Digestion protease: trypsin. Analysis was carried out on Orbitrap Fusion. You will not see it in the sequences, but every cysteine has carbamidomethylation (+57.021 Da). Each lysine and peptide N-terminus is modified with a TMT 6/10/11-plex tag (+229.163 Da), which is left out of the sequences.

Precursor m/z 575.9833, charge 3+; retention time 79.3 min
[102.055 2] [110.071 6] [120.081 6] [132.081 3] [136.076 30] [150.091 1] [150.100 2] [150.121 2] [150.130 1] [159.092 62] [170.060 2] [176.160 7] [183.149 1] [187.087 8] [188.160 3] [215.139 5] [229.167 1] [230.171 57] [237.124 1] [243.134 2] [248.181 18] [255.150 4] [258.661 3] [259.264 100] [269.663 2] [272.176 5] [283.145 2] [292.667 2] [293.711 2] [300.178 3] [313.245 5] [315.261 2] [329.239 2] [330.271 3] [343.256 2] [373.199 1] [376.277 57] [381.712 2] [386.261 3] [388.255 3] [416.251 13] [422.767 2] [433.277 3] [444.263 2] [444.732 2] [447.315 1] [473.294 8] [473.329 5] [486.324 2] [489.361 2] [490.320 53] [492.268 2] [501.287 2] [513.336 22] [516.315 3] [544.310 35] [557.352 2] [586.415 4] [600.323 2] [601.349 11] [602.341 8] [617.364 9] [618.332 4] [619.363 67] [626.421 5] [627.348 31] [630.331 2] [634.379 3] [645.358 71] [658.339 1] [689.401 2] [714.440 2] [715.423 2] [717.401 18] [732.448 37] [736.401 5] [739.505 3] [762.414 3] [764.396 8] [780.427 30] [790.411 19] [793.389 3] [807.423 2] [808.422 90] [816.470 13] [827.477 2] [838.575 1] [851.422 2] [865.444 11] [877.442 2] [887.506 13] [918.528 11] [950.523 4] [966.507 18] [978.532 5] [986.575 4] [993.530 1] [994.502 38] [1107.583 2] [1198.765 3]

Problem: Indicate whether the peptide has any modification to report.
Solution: No, none.

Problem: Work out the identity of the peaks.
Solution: 376.28 y1 +K, 490.32 y2 +N, 619.36 y3 +E, 732.45 y4 +L, 918.53 y5 +W, 416.25 b1 +W, 544.31 b2 +Q, 645.36 b3 +T, 808.42 b4 +Y, 994.50 b5 +W, 1107.58 b6 +L, 473.29 y2-17, 601.35 y3-18, 602.34 y3-17, 714.44 y4-18, 715.42 y4-17, 627.35 b3-18, 790.41 b4-18, 388.26 a1, 516.32 a2, 617.36 a3, 780.43 a4, 966.51 a5, 215.14 int(LE-28), 243.13 int(LE), 102.06 imm(E), 136.08 imm(Y), 159.09 imm(W), 230.17 intact tag

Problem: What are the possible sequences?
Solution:
  WQTYWLENK (99%)

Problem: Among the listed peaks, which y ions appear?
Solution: y1, y2, y3, y4 and y5.

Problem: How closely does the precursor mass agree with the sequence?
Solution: The mass error is -0.6 ppm, as the calculated m/z is 575.9837.